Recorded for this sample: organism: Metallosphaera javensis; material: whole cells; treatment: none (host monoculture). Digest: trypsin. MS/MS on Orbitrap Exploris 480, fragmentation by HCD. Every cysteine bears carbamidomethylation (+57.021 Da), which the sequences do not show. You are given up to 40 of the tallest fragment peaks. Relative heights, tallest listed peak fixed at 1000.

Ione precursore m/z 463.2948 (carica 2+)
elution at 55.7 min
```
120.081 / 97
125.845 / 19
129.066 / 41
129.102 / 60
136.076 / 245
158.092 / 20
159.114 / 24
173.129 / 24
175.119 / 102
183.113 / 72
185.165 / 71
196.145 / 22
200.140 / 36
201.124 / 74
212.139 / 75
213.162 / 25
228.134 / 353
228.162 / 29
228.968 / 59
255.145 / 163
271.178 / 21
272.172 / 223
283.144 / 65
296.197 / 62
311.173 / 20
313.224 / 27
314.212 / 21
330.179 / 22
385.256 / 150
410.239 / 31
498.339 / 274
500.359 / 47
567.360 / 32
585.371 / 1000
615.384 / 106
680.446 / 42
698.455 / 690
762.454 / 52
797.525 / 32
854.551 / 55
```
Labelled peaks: nothing assigned
Rank 1: no confident match